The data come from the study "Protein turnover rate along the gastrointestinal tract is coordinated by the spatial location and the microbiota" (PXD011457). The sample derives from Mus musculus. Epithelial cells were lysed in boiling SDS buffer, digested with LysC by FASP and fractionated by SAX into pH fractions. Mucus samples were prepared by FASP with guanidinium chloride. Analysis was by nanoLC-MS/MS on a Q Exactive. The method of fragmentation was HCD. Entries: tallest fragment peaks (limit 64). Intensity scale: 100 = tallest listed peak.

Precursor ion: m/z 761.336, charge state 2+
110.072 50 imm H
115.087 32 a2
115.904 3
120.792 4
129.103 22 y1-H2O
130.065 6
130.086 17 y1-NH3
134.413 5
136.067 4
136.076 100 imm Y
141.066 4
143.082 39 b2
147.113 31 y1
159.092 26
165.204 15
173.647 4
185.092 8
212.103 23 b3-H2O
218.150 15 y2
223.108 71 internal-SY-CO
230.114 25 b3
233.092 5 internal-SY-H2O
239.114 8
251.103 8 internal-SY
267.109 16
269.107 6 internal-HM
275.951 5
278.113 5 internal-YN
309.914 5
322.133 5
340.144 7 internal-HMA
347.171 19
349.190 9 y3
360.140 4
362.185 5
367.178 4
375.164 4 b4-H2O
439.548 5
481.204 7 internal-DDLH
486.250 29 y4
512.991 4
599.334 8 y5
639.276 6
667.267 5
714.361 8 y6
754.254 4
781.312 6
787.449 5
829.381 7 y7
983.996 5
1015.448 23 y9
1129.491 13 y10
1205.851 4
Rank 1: AASYNGEDDLHMAK
Confidence: 99%
Other possibilities: nothing close
Elemental formula: C63H96N18O24S; Monoisotopic mass: 1520.6566 Da; Bond coverage: 11 of 13; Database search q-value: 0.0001; Observed mass: 1520.657 Da; Order taken from the database: G6-E7